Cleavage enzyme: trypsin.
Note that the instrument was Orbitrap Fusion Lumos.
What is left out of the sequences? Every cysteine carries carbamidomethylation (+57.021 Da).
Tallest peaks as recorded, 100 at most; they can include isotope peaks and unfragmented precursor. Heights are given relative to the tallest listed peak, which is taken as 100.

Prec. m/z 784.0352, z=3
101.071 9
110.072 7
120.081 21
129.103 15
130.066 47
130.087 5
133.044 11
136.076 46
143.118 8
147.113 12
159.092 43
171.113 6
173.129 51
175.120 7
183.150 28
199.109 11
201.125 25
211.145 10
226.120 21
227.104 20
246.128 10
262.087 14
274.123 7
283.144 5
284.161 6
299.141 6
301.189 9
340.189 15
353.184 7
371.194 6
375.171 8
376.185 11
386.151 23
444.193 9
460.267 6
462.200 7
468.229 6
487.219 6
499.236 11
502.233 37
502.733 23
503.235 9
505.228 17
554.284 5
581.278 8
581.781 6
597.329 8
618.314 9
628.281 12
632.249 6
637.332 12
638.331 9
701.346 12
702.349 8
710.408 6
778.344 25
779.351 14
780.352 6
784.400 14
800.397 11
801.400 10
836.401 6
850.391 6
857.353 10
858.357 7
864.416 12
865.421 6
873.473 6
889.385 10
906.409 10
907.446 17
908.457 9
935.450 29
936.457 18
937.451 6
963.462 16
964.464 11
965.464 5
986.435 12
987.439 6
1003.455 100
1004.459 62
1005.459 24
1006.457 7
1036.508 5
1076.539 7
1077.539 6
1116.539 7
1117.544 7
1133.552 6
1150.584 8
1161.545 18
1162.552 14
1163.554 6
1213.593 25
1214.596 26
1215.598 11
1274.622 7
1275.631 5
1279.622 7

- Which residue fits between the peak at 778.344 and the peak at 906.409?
  The distance between the peaks is 128.065, which fits the residue mass of glutamine (Q), 128.059.

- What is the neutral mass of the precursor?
  2349.084 Da = 3 × (m/z − 1.00728).

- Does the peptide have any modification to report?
  No, there is none to report.

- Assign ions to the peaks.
  101.07 [imm(Q)]; 129.10 [y1-H2O]; 130.09 [y1-NH3]; 133.04 [imm(C(cam))]; 147.11 [y1]; 159.09 [imm(W)]; 173.13 [a2]; 201.13 [b2]; 284.16 [b3-H2O]; 375.17 [internal ITC]; 376.19 [y3]; 386.15 [internal PQC]; 444.19 [b4-H2O]; 462.20 [b4]; 487.22 [y4-H2O]; 499.24 [internal LPQC]; 502.23 [y8++]; 502.73 [y8++ M+1]; 503.24 [y8++ M+2]; 505.23 [y4]; 618.31 [y5]; 628.28 [internal PQCIE]; 778.34 [y6]; 779.35 [y6 M+1]; 780.35 [y6 M+2]; 850.39 [b8]; 889.39 [y7-NH3]; 906.41 [y7]; 986.44 [y8-NH3]; 987.44 [y8-NH3 M+1]; 1003.46 [y8]; 1004.46 [y8 M+1]; 1005.46 [y8 M+2]; 1006.46 [y8 M+3]; 1116.54 [y9]; 1117.54 [y9 M+1]; 1213.59 [y10]; 1214.60 [y10 M+1]; 1215.60 [y10 M+2]

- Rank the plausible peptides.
  - SITCISGMWTPLPQCIENDK (confidence 0.99)

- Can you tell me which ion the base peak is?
  m/z 1003.455 is y8: the last 8 residues (PQCIENDK), charge 1+.